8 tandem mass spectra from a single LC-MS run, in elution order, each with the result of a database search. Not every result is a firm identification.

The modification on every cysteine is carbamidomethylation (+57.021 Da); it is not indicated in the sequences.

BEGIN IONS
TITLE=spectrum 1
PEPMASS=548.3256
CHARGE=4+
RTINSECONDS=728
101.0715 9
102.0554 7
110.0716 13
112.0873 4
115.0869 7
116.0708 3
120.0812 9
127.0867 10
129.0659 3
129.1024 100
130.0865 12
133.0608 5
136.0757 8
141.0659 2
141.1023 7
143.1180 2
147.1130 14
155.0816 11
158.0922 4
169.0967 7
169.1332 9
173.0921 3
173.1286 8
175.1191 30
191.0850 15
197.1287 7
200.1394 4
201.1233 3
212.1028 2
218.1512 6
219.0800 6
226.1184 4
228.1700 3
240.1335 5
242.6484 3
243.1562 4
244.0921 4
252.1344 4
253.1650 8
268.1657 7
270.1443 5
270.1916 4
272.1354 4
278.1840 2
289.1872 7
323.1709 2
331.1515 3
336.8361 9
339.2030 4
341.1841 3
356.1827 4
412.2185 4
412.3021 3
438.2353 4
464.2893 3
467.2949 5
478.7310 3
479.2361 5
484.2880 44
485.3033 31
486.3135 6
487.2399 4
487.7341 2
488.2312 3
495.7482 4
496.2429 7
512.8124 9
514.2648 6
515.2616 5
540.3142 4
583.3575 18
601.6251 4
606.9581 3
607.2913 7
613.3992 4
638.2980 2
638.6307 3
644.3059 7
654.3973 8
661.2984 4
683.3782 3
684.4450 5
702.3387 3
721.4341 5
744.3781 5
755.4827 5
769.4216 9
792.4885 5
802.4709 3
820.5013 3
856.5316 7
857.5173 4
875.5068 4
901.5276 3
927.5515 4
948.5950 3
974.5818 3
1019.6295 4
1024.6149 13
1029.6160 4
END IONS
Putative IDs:
  M[Oxidation]ATVRPPVAVKPATAAKPVAAK, 99%
Protein match: Collagen alpha-3(VI) chain (COL6A3, P12111); Location: 2927-2948; Precursor neutral mass: 2189.273 Da
Annotated peaks:
ion	m/z
immonium R-NH3	112.0873
y1-H2O	129.1024
y1-NH3	130.0865
y1	147.1130
b2-CH4SO	155.0816
a2	191.0850
y2-H2O	200.1394
y2-NH3	201.1233
y2	218.1512
b2	219.0800
y5++	243.1562
int(PAT-H2O)	252.1344
int(PVA)	268.1657
int(PAT)	270.1443
y3	289.1872
int(PVAA)	339.2030
int(PATA)	341.1841
int(PATAA)	412.2185
y10++	464.2893
y5	485.3033
y11++	512.8124
int(PATAAK)	540.3142
y6	613.3992
y7	684.4450
y8	755.4827
y9	856.5316
b9-CH4SO	875.5068
y10	927.5515
b10-CH4SO	974.5818
y11	1024.6149

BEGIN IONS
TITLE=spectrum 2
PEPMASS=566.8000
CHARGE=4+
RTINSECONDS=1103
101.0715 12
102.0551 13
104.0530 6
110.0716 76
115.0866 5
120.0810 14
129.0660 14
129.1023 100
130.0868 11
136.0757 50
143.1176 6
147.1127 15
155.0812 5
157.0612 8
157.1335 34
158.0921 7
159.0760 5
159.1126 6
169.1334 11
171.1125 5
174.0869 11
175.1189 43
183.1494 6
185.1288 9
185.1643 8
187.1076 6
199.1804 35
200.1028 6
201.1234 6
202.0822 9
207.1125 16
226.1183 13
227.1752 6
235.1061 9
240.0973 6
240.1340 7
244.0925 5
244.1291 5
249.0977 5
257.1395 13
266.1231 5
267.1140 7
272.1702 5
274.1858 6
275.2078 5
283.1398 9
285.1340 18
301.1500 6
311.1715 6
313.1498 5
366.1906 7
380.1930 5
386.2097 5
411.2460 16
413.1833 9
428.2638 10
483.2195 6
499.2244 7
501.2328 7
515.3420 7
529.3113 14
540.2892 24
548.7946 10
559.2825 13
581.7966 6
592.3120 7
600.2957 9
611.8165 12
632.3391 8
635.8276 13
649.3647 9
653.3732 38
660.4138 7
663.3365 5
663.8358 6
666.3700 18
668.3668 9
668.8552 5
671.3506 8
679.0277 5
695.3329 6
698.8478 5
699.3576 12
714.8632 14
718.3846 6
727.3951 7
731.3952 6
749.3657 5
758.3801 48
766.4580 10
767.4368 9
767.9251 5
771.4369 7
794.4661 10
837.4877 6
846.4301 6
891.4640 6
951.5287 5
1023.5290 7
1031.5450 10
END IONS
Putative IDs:
  HFVDSHHQKPVNAIIEHVR picked at isotope +1, 75%
  HFVDSHHQ[Deamidated]KPVNAIIEHVR, 15%
Either deamidation, or the instrument picked a heavier isotope.
Protein match: Staphylococcal nuclease domain-containing protein 1 (SND1, Q7KZF4); Location: 185-203; Precursor neutral mass: 2263.171 Da (M+1 peak)
Annotated peaks for the leading candidate:
ion	m/z
immonium Q	101.0715
immonium E	102.0551
immonium H	110.0716
immonium F	120.0810
y1-NH3	158.0921
y1	175.1189
a2	257.1395
y2	274.1858
b2	285.1340
int(PVN)	311.1715
b3-H2O	366.1906
int(IEH)	380.1930
y3	411.2460
b4	499.2244
y4	540.2892
y5	653.3732
b13++	749.3657
y6	766.4580
y7	837.4877
y8	951.5287

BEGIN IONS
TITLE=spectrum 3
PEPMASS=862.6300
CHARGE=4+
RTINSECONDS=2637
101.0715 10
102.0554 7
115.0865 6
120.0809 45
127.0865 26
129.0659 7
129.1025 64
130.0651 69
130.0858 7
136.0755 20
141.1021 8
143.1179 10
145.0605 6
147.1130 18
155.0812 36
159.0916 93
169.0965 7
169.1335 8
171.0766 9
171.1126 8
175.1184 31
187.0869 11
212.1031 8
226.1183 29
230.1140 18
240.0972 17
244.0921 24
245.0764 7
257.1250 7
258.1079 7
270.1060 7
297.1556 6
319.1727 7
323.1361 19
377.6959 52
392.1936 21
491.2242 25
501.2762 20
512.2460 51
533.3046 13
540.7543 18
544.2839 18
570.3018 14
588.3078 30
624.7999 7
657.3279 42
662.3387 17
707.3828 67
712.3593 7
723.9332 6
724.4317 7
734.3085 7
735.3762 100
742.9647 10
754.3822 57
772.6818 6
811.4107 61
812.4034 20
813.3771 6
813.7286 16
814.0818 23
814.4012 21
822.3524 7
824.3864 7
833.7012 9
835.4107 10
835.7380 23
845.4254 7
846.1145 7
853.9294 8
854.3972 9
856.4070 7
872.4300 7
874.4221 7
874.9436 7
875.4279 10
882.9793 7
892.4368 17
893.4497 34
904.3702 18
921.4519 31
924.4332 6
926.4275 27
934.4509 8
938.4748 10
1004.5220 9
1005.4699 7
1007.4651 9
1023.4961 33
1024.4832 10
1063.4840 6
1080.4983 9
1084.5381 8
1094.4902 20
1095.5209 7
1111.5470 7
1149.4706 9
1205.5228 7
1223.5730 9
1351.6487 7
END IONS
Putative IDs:
  RSTGVSFWTQDSDENEQEQQSDTEEGSNKK picked at isotope +1, 85%
Protein match: Protein phosphatase 1 regulatory subunit 12A (PPP1R12A, O14974); Location: 851-880; Precursor neutral mass: 3446.491 Da (M+1 peak)
Annotated peaks:
ion	m/z
immonium Q	101.0715
immonium E	102.0554
immonium F	120.0809
y1-H2O	129.1025
y1-NH3	130.0858
y1	147.1130
immonium W	159.0916
b5	501.2762
y5	533.3046
b6-H2O	570.3018
b6	588.3078
y6	662.3387
a7	707.3828
b7	735.3762
y8-H2O	874.4221
y8-H2O isotope	875.4279
y8	892.4368
b8	921.4519
b9-NH3	1005.4699
y9	1007.4651
y10	1094.4902
y11-NH3	1205.5228

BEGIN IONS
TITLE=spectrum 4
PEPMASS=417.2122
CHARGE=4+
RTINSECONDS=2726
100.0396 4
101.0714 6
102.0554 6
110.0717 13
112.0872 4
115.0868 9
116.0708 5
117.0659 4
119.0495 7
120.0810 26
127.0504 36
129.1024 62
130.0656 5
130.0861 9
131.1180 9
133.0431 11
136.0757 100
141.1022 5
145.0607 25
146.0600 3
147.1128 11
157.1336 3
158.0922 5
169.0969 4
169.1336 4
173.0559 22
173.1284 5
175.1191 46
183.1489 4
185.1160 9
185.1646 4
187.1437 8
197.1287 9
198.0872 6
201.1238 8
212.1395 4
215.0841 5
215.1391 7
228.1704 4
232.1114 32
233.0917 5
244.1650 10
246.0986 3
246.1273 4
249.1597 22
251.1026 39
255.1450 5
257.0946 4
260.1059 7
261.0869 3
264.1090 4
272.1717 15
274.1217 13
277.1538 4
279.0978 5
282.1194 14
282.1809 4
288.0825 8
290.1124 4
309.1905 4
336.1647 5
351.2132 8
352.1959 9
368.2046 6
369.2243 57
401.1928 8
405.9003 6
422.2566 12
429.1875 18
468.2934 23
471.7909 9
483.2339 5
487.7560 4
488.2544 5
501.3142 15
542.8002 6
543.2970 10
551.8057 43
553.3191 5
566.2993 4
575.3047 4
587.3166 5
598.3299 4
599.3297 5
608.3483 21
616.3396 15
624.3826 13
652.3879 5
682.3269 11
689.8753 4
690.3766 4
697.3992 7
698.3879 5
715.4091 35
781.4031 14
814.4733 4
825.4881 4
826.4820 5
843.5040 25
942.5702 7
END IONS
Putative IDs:
  N[Deamidated]GDYLCVKVDRTPK, 99%
Protein match: Eukaryotic translation initiation factor 3 subunit B (EIF3B, P55884); Location: 522-535; Precursor neutral mass: 1664.820 Da
Annotated peaks:
ion	m/z
immonium R-NH3	112.0872
y1-H2O	129.1024
y1-NH3	130.0861
immonium C(cam)	133.0431
immonium Y	136.0757
a2	145.0607
y1	147.1128
b2	173.0559
y2	244.1650
b3	288.0825
y9+++	368.2046
y10+++	405.9003
y7++	422.2566
y8++	471.7909
y4	501.3142
y9-H2O++	542.8002
y9-NH3++	543.2970
y9++	551.8057
y5-H2O	598.3299
y10++	608.3483
y5	616.3396
y11++	689.8753
y11++ isotope	690.3766
y6-H2O	697.3992
y6-NH3	698.3879
y6	715.4091
y7-H2O	825.4881
y7-NH3	826.4820
y7	843.5040
y8	942.5702

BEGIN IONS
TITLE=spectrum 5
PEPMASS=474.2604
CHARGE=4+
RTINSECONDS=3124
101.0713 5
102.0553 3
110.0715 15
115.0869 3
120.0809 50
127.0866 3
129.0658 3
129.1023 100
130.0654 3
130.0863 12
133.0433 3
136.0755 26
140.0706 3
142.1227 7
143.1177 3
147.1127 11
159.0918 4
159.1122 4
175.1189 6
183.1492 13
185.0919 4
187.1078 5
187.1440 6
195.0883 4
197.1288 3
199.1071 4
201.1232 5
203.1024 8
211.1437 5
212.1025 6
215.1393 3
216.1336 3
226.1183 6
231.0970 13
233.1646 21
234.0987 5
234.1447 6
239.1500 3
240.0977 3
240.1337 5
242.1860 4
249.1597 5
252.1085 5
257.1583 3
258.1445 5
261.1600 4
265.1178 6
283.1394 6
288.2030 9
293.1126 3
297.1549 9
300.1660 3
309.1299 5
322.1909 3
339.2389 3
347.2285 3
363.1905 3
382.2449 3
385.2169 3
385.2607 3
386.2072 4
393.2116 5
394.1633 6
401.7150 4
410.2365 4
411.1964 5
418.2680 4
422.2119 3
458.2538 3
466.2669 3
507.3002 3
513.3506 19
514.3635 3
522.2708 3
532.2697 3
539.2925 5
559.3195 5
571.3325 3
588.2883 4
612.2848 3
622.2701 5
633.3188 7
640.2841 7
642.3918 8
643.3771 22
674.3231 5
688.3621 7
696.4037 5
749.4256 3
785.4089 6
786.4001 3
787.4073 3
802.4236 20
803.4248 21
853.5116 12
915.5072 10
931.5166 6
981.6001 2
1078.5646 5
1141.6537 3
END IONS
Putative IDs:
  LGGHGPSFPLKGITEQQK, 90%
Protein match: X-ray repair cross-complementing protein 5 (XRCC5, P13010); Location: 185-202; Precursor neutral mass: 1893.012 Da
Annotated peaks:
ion	m/z
immonium Q	101.0713
immonium E	102.0553
immonium H	110.0715
immonium F	120.0809
y1-H2O	129.1023
y1-NH3	130.0863
a2	143.1177
y1	147.1127
int(GGH)	252.1085
y2-H2O	257.1583
y2-NH3	258.1445
int(GGHG)	309.1299
int(PLK)	339.2389
y3-H2O	385.2169
y3-NH3	386.2072
y7-H2O++	393.2116
b5	422.2119
y8++	466.2669
y4	532.2697
y10++	571.3325
b7-H2O	588.2883
y5	633.3188
y7-H2O	785.4089
y7-NH3	786.4001
y7	803.4248
y8	931.5166
y10	1141.6537

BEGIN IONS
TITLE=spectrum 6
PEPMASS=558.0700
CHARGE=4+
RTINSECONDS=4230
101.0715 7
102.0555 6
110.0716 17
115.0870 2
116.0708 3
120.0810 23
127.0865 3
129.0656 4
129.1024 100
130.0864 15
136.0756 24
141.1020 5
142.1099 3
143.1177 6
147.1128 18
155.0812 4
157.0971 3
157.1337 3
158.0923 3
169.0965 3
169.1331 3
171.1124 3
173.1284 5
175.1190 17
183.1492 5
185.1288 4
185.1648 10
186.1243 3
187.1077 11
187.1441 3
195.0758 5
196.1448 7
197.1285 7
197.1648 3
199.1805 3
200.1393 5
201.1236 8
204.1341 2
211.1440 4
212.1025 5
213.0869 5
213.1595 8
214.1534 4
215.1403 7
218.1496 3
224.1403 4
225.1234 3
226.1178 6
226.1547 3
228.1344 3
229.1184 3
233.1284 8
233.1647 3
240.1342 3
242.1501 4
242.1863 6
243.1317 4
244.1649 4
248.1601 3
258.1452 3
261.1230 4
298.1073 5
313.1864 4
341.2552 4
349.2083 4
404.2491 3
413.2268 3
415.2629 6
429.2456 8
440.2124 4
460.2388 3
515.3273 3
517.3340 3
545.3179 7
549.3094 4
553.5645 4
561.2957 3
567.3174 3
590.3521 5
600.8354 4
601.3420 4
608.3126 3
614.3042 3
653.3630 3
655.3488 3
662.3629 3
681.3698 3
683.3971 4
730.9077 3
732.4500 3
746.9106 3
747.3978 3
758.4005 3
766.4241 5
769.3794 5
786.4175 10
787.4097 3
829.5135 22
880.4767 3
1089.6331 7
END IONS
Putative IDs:
  QLKVDLAVTRDEAAKLQTTK picked at isotope +1, 90%
Protein match: RNA-binding protein 28 (RBM28, Q9NW13); Location: 411-430; Precursor neutral mass: 2228.251 Da (M+1 peak)
Annotated peaks:
ion	m/z
a1	101.0715
immonium E	102.0555
y2-NH3++	116.0708
y1-H2O	129.1024
y1-NH3	130.0864
y1	147.1128
a2	214.1534
b2-H2O	224.1403
b2-NH3	225.1234
b4-H2O++	226.1547
b2	242.1501
y2	248.1601
y3	349.2083
y4-NH3	460.2388
prec-NH3++++	553.5645
b5-NH3	567.3174
y5	590.3521
y12++	681.3698
y13++	730.9077
b14-H2O++	746.9106
b14-NH3++	747.3978
y14++	766.4241
y16++	880.4767

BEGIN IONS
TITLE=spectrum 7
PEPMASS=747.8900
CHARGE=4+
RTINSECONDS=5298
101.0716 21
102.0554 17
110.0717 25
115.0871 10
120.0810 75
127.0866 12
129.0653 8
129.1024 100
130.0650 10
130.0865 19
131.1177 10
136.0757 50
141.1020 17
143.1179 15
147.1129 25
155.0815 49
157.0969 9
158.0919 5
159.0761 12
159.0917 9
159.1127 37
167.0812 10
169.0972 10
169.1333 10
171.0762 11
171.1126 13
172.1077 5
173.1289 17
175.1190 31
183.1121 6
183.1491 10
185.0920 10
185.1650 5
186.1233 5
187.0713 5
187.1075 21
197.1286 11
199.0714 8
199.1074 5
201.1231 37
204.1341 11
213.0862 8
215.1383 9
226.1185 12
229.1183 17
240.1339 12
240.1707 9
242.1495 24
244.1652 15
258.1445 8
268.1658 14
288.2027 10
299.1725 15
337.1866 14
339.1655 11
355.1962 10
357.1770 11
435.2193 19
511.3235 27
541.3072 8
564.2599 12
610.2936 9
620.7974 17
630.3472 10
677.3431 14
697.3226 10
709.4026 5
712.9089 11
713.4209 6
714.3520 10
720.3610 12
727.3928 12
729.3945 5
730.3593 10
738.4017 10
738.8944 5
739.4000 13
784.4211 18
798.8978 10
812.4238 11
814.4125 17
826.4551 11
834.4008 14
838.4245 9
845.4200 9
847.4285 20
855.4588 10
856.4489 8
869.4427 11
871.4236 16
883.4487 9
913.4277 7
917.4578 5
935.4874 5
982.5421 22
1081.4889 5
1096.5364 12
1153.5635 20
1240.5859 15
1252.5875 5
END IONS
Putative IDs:
  VEGGVKGGQIGLQ[Deamidated]APGLSVSGPQGHLESGSGK, 80%
  VEGGVKGGQIGLQAPGLSVSGPQGHLESGSGK picked at isotope +1, 10%
Either deamidation, or the instrument picked a heavier isotope.
Protein match: Neuroblast differentiation-associated protein AHNAK (AHNAK, Q09666); Location: 5624-5655; Precursor neutral mass: 2987.531 Da
Annotated peaks for the leading candidate:
ion	m/z
immonium Q	101.0716
immonium E	102.0554
immonium H	110.0717
y1-H2O	129.1024
y1-NH3	130.0865
y1	147.1129
y2-H2O	186.1233
y2-NH3	187.1075
a2	201.1231
y2	204.1341
int(APG)	226.1185
b2	229.1183
a3	258.1445
int(PGL)	268.1658
int(GQI)	299.1725
int(PGLS)	355.1962
y5	435.2193
y6	564.2599
y13++	620.7974
y7	677.3431
y17++	798.8978
b9	812.4238
y8	814.4125
y18-H2O++	838.4245
y18++	847.4285
y9	871.4236
b11	982.5421
y11	1096.5364
y12	1153.5635
y13	1240.5859

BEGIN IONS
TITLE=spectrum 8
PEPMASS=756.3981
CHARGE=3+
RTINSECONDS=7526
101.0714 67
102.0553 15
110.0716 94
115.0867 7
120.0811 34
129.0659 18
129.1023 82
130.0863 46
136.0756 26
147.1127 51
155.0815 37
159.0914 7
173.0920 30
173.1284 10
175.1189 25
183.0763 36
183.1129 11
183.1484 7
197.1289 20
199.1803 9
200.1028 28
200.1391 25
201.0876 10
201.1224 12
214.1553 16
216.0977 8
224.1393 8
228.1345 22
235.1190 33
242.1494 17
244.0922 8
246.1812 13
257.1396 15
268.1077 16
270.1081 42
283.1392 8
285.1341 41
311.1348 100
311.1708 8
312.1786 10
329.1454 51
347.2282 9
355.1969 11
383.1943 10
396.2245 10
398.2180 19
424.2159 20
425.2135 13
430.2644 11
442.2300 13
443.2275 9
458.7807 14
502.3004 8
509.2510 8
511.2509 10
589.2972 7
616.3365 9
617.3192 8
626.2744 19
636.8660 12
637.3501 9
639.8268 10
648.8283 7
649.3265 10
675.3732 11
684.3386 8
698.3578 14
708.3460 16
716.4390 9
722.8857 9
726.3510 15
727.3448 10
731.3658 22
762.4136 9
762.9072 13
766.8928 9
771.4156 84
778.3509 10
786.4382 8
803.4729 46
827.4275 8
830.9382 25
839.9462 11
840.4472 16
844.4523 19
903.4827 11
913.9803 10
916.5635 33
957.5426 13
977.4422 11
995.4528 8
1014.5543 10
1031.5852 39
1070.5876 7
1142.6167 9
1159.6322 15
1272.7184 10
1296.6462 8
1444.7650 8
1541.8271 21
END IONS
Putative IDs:
  EAQLFHPGDLQDLSNRVTVK, 99%
Protein match: LIM domain only protein 7 (LMO7, Q8WWI1); Location: 139-158; Precursor neutral mass: 2266.172 Da
Annotated peaks:
ion	m/z
immonium Q	101.0714
a1	102.0553
immonium H	110.0716
immonium F	120.0811
y1-H2O	129.1023
y1-NH3	130.0863
y1	147.1127
int(PG)	155.0815
a2	173.0920
int(LS-CO)	173.1284
b2-H2O	183.0763
int(LS-H2O)	183.1129
int(AQ)	200.1028
b2	201.0876
int(LS)	201.1224
int(QL-CO)	214.1553
int(QD-CO)	216.0977
int(HP)	235.1190
int(QL)	242.1494
int(QD)	244.0922
y2	246.1812
int(FH-CO)	257.1396
int(PGD)	270.1081
int(FH)	285.1341
b3-H2O	311.1348
b3	329.1454
y3	347.2282
int(PGDL)	383.1943
int(LFH)	398.2180
b4-H2O	424.2159
b4	442.2300
y8++	458.7807
int(PGDLQ)	511.2509
b5	589.2972
int(PGDLQD)	626.2744
y11++	636.8660
a6	698.3578
b6-H2O	708.3460
y6	716.4390
y13++	722.8857
b6	726.3510
y14-H2O++	762.4136
y14-NH3++	762.9072
y14++	771.4156
y7-NH3	786.4382
y7	803.4729
y15-H2O++	830.9382
y15++	839.9462
y15++ isotope	840.4472
y8	916.5635
b9-H2O	977.4422
b9	995.4528
y9-NH3	1014.5543
y9	1031.5852
y10-NH3	1142.6167
y10	1159.6322
y11	1272.7184
y13	1444.7650
y14	1541.8271

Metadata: Sample from Homo sapiens. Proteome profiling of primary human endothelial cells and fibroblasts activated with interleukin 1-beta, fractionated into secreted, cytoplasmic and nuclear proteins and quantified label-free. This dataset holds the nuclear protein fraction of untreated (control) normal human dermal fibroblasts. Sample conditions: material: primary fibroblasts; treatment: untreated control; extract: nuclear protein fraction; method: LC-MS/MS Q Exactive, data-dependent, label-free. Peptides were produced with trypsin as the protease. Fragment ions were generated by HCD.